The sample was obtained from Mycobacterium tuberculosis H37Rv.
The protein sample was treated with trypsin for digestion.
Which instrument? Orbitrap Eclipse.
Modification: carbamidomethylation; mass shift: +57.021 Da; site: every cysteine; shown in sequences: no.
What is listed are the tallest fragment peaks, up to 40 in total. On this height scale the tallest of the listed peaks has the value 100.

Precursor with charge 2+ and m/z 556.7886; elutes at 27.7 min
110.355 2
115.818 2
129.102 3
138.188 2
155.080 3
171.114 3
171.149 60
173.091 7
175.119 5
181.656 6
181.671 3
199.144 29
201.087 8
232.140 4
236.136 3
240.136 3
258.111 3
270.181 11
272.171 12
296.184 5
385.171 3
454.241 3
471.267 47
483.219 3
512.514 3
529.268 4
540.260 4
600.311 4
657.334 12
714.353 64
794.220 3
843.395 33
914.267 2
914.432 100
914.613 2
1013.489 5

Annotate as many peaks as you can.
y1+ (175.119) | y2+ (232.140) | y5+ (471.267) | y6+ (600.311) | y7+ (657.334) | y8+ (714.353) | y9+ (843.395) | y10+ (914.432) | b2+ (199.144) | b3+ (270.181) | y5-NH3+ (454.241) | a2+ (171.149) | int(VA) (171.114) | int(AE-CO) (173.091) | int(AE) (201.087) | int(PAA) (240.136)

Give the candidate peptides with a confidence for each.
VVAEGGEPAAGR (very strong)

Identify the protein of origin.
DNA-directed RNA polymerase subunit beta' (rpoC, P9WGY7), residues 1193 to 1204.

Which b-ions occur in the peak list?
b2 and b3.